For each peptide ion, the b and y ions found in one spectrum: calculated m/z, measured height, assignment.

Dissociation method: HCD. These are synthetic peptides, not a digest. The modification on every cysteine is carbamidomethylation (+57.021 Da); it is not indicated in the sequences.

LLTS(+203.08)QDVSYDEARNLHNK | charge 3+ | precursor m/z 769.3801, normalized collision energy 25
227.175: 100 "b2" / 261.156: 11 "y2" / 328.223: 23 "b3" / 398.215: 14 "y3" / 673.826: 11 "y11^2"
723.360: 34 "y12^2" / 780.874: 55 "y13^2" / 844.903: 37 "y14^2" / 981.522: 30 "y8" / 989.959: 11 "y15^2"
1040.483: 45 "y16^2" / 1346.645: 15 "y11"

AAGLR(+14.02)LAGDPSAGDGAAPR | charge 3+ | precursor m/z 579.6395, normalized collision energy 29
143.081: 7 "b2" / 175.119: 1 "y1" / 200.103: 1 "b3" / 272.172: 6 "y2" / 293.651: 3 "y6^2"
313.187: 1 "b4" / 322.162: 4 "y7^2" / 343.209: 12 "y3" / 414.246: 8 "y4" / 420.240: 9 "b9^2"
449.723: 32 "y10^2" / 468.767: 6 "b10^2" / 471.267: 39 "y5" / 483.304: 3 "b5" / 512.283: 12 "b11^2"
547.801: 5 "b12^2" / 576.312: 2 "b13^2" / 586.294: 29 "y6" / 596.388: 3 "b6" / 643.316: 100 "y7"
662.336: 1 "b15^2" / 667.425: 8 "b7" / 712.866: 2 "y15^2" / 714.353: 36 "y8" / 724.446: 5 "b8"
733.373: 4 "b17^2" / 797.918: 9 "y17^2" / 801.385: 20 "y9" / 839.473: 90 "b9" / 898.438: 7 "y10"
1023.558: 8 "b11" / 1094.595: 3 "b12" / 1151.617: 1 "b13"

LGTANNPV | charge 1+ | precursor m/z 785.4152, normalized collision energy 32
171.113: 2 "b2" / 215.139: 100 "y2" / 272.160: 10 "b3" / 329.182: 21 "y3" / 343.198: 5 "b4"
443.225: 6 "y4" / 457.241: 30 "b5" / 514.262: 2 "y5" / 571.283: 38 "b6" / 615.310: 2 "y6"
668.336: 4 "b7" / 672.331: 1 "y7"

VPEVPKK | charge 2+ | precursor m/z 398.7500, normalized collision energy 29
147.113: 9 "y1" / 197.128: 4 "b2" / 275.208: 2 "y2" / 326.171: 7 "b3" / 349.216: 100 "y6^2"
372.261: 24 "y3" / 425.239: 1 "b4" / 471.329: 11 "y4" / 600.372: 12 "y5" / 697.424: 25 "y6"

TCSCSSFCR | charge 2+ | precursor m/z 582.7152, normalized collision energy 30
175.119: 8 "y1" / 262.086: 24 "b2" / 335.150: 5 "y2" / 349.118: 5 "b3" / 482.218: 6 "y3"
532.191: 10 "y8^2" / 569.250: 14 "y4" / 656.282: 26 "y5" / 816.313: 27 "y6" / 903.345: 100 "y7"
1063.375: 5 "y8"

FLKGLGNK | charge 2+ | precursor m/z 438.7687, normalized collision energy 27
147.113: 11 "y1" / 261.160: 22 "b2" / 308.692: 31 "y6^2" / 318.177: 10 "y3" / 365.235: 18 "y7^2"
389.255: 2 "b3" / 431.261: 5 "y4" / 446.276: 4 "b4" / 488.283: 64 "y5" / 559.360: 5 "b5"
616.382: 100 "b6" / 729.462: 19 "y7"

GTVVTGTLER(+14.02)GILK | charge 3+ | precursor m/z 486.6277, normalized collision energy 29
147.113: 12 "y1" / 159.076: 12 "b2" / 187.144: 1 "y3^2" / 258.145: 6 "b3" / 260.197: 7 "y2"
357.213: 2 "b4" / 472.300: 2 "y8^2" / 500.811: 30 "y9^2" / 551.335: 100 "y10^2" / 600.419: 2 "y5"
600.869: 96 "y11^2" / 650.403: 43 "y12^2" / 729.462: 3 "y6" / 1000.615: 9 "y9" / 1101.663: 6 "y10"

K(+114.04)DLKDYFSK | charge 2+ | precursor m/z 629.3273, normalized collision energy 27
147.113: 72 "y1" / 234.145: 95 "y2" / 358.172: 46 "b2" / 381.213: 24 "y3" / 471.256: 36 "b3"
544.277: 85 "y4" / 599.351: 14 "b4" / 659.304: 27 "y5" / 714.378: 71 "b5" / 787.398: 21 "y6"
877.441: 40 "b6" / 900.483: 100 "y7" / 1015.509: 65 "y8" / 1024.510: 95 "b7" / 1111.542: 62 "b8"

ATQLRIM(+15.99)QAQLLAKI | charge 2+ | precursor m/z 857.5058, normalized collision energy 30
260.197: 73 "y2" / 301.151: 10 "b3" / 331.234: 41 "y3" / 444.318: 22 "y4" / 479.761: 8 "b8^2"
515.279: 20 "b9^2" / 557.402: 12 "y5" / 570.336: 16 "b5" / 579.308: 100 "b10^2" / 635.850: 84 "b11^2"
683.420: 16 "b6" / 692.392: 20 "b12^2" / 830.455: 12 "b7" / 1029.551: 16 "b9" / 1157.609: 31 "b10"
1270.694: 37 "b11" / 1383.778: 59 "b12" / 1454.815: 51 "b13"

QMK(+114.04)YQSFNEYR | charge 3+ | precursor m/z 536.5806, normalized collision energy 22
175.119: 6 "y1" / 260.106: 5 "b2" / 291.138: 6 "y4^2" / 333.157: 6 "b4^2" / 338.182: 19 "y2"
364.672: 15 "y5^2" / 397.187: 7 "b5^2" / 408.188: 9 "y6^2" / 440.703: 4 "b6^2" / 467.225: 20 "y3"
472.217: 7 "y7^2" / 514.237: 4 "b7^2" / 553.749: 6 "y8^2" / 581.268: 100 "y4" / 665.308: 9 "b4"
674.818: 33 "y9^2" / 728.336: 45 "y5" / 740.338: 7 "y10^2" / 793.366: 5 "b5" / 815.368: 79 "y6"
943.427: 5 "y7"

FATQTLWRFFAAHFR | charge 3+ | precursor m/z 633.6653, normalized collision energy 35
175.119: 31 "y1" / 219.113: 30 "b2" / 265.645: 2 "y4^2" / 301.164: 2 "y5^2" / 320.160: 5 "b3"
322.187: 4 "y2" / 459.246: 7 "y3" / 526.283: 11 "y8^2" / 530.283: 6 "y4" / 601.320: 12 "y5"
619.323: 29 "y9^2" / 675.865: 26 "y10^2" / 726.388: 83 "y11^2" / 748.389: 5 "y6" / 790.418: 41 "y12^2"
840.942: 100 "y13^2" / 876.460: 53 "y14^2" / 895.457: 6 "y7"

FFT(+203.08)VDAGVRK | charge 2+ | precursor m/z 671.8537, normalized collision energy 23
147.113: 8 "y1" / 295.144: 41 "b2" / 303.214: 11 "y2" / 459.304: 19 "y4" / 530.341: 100 "y5"
645.368: 57 "y6" / 744.436: 63 "y7"

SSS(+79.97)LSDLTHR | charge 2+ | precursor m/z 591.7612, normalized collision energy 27
175.071: 12 "b2" / 175.119: 33 "y1" / 312.178: 17 "y2" / 342.070: 10 "b3" / 413.226: 26 "y3"
421.230: 18 "y7^2" / 504.729: 13 "y8^2" / 526.310: 35 "y4" / 548.245: 13 "y9^2" / 641.337: 33 "y5"
728.369: 100 "y6" / 841.453: 53 "y7" / 1008.451: 12 "y8"

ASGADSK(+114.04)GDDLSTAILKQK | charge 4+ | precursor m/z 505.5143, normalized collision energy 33
147.113: 37 "y1" / 159.076: 74 "b2" / 216.098: 23 "b3" / 258.679: 5 "y4^2" / 275.171: 32 "y2"
287.135: 8 "b4" / 315.221: 15 "y5^2" / 350.739: 12 "y6^2" / 401.263: 25 "y7^2" / 402.162: 11 "b5"
403.266: 49 "y3" / 444.779: 42 "y8^2" / 501.321: 20 "y9^2" / 510.954: 6 "y13^3" / 516.350: 99 "y4"
539.965: 6 "y14^3" / 558.835: 22 "y10^2" / 578.307: 9 "y15^3" / 601.986: 15 "y16^3" / 616.348: 12 "y11^2"
620.994: 23 "y17^3" / 629.434: 81 "y5" / 644.859: 100 "y12^2" / 650.004: 17 "y18^3" / 660.289: 11 "b13^2"
700.472: 81 "y6" / 765.928: 23 "y13^2" / 801.519: 81 "y7" / 809.444: 49 "y14^2" / 866.957: 22 "y15^2"
888.551: 78 "y8" / 1001.635: 8 "y9" / 1116.662: 8 "y10" / 1288.711: 5 "y12"